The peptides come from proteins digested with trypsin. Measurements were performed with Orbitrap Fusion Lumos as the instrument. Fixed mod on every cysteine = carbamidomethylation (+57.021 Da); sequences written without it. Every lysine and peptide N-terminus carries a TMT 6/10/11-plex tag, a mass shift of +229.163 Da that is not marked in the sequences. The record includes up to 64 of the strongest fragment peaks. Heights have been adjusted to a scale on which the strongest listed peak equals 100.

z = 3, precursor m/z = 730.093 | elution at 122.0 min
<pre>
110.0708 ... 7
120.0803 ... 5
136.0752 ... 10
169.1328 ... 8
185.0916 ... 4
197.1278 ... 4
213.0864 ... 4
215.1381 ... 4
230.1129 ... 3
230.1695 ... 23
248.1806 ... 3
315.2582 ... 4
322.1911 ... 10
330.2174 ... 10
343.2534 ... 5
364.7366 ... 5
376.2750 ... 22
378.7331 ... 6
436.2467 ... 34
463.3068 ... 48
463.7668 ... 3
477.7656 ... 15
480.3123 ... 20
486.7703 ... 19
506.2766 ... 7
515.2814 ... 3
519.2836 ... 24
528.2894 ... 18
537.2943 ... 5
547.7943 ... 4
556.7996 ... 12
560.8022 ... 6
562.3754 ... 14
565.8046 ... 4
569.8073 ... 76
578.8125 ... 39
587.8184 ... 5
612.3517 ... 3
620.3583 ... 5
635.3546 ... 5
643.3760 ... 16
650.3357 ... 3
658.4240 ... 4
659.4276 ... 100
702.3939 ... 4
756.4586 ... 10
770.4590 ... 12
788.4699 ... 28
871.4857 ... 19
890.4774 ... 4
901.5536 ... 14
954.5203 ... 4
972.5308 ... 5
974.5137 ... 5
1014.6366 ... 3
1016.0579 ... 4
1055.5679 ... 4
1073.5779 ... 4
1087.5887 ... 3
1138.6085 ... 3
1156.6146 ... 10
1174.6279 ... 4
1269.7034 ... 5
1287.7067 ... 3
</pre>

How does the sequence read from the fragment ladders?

At charge 3+, a precursor m/z of 730.093 gives a neutral mass of 2187.257 Da.

y series, C-terminal residue first, counted from water plus a proton (19.018):
y1 376.2750: +357.2572 = K(+229.16)
y2 463.3068: +87.0318 = S
y3 562.3754: +99.0686 = V
y4 659.4276: +97.0522 = P
y5 788.4699: +129.0423 = E
y6 901.5536: +113.0837 = L/I
y7 1014.6366: +113.0830 = L/I
From the last y ion to the intact peptide (MH+): 1173.63 = an open gap

From a start of one proton (1.007), the b ions read from the N-terminal end:
b1 343.2534: +342.2461 = L/I with the terminal +229.16
b2 480.3123: +137.0589 = H
b3 643.3760: +163.0637 = Y
b4 756.4586: +113.0826 = L/I
b5 871.4857: +115.0271 = D
b6 972.5308: +101.0451 = T
b7 1073.5779: +101.0471 = T
b8 1174.6279: +101.0500 = T
b9 1287.7067: +113.0788 = L/I

The spectrum is assigned to IHYLDTTTLIEPVSK, calculated mass 2187.256 Da. Caveat: nothing in these steps tells L from I.

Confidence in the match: 99%
Peak labels: y1 at 376.2750; y2 at 463.3068; y3 at 562.3754; y4 at 659.4276; y4^2 at 330.2174; y5 at 788.4699; y6 at 901.5536; y7 at 1014.6366; b1 at 343.2534; b2 at 480.3123; b3 at 643.3760; b3^2 at 322.1911; b4 at 756.4586; b4^2 at 378.7331; b5 at 871.4857; b5^2 at 436.2467; b6 at 972.5308; b6^2 at 486.7703; b7 at 1073.5779; b7^2 at 537.2943; b8 at 1174.6279; b8^2 at 587.8184; b9 at 1287.7067; y5-18 at 770.4590; b6-18 at 954.5203; b6-18^2 at 477.7656; b7-18 at 1055.5679; b7-18^2 at 528.2894; b8-18 at 1156.6146; b8-18^2 at 578.8125; b9-18 at 1269.7034; b9-18^2 at 635.3546; a1 at 315.2582; int. PV-28 at 169.1328; int. PV at 197.1278; int. TL at 215.1381; H immonium at 110.0708; Y immonium at 136.0752; tag ion at 230.1695